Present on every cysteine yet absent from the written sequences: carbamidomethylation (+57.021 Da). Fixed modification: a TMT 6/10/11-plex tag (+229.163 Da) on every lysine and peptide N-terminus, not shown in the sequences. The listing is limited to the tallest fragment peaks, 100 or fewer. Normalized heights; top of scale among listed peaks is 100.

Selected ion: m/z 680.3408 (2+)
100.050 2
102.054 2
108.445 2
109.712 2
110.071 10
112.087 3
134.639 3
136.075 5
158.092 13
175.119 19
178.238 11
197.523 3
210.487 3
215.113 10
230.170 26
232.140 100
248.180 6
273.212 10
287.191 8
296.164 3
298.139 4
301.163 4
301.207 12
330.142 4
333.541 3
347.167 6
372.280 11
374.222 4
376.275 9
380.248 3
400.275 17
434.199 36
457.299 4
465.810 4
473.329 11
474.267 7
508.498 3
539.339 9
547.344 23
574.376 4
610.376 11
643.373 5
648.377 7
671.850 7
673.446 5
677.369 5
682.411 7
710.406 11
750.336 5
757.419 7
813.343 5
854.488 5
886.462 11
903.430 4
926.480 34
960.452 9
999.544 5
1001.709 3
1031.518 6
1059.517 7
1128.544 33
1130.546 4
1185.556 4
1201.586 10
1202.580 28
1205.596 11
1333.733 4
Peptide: GLFYTDSN(+0.98)GR
Confidence: near certain, 99%
PTMs: deamidation on N8; Elemental formula: C57[13C]4H91N14[15N]O20; Matched intensity: 56%; Cleavages seen: 8 of 9; From protein: Lysosomal alpha-mannosidase (MAN2B1, O46432); Neutral mass: 1358.667 Da
Annotation:
- 112.087: imm. R-NH3
- 136.075: imm. Y
- 158.092: y1-NH3
- 175.119: y1
- 215.113: y2-NH3
- 230.170: whole tag
- 232.140: y2
- 287.191: b1
- 330.142: y3-NH3
- 347.167: y3
- 372.280: a2
- 400.275: b2
- 434.199: y4
- 547.344: b3
- 682.411: a4
- 710.406: b4
- 813.343: y7
- 926.480: b6
- 1128.544: b8
- 1185.556: b9

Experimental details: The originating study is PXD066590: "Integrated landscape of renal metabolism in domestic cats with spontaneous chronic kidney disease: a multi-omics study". The sample comes from Felis catus. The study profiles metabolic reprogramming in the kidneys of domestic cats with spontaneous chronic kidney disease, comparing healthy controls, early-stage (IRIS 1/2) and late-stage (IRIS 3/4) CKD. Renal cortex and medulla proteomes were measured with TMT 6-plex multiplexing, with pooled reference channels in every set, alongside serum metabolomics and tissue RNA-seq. Experimental condition: material: kidney cortex. Proteolytic enzyme: trypsin. Recorded on Orbitrap Fusion Lumos.